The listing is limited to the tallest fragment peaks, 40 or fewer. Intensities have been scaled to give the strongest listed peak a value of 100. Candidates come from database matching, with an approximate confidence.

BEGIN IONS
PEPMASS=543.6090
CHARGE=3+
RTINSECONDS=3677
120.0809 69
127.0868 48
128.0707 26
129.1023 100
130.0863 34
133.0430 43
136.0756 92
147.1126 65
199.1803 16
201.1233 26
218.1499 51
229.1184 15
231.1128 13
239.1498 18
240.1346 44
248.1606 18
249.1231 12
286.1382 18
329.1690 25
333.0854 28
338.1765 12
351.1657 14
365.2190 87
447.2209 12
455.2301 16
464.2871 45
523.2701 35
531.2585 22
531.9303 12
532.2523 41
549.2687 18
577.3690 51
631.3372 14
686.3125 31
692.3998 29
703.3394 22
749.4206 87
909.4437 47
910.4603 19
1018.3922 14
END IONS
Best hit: QKEYK[+43.0058]C[+57.0215]GDLVFAK
ID confidence: moderate, 80%
Runners-up: [+43.0058]-QKEYKC[+57.0215]GDLVFAK (very low, 15%)
Source protein: Hepatoma-derived growth factor (HDGF, P51858)
Protein positions: 7-19
Protein's organism: Homo sapiens
Fragment matches (first sequence): {"y1-H2O": 129.1023, "imm(Y)": 136.0756, "y3": 365.2190, "y7": 749.4206, "b2-H2O++": 120.0809, "y1": 147.1126, "y2": 218.1499, "y5": 577.3690, "y8": 909.4437, "y4": 464.2871, "b2-NH3": 240.1346, "imm(C(cam))": 133.0430, "y1-NH3": 130.0863, "y6": 692.3998, "int. C[+57.0215]GD": 333.0854, "y2-NH3": 201.1233, "b5-NH3": 703.3394, "b4-H2O": 531.2585, "int. GDL": 286.1382, "b2-H2O": 239.1498, "b4": 549.2687, "y8++": 455.2301, "int. DL": 229.1184}

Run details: Sample from Homo sapiens. Conditions of this sample: strain: LoVo. Digestion: trypsin. The spectra were recorded with HCD fragmentation.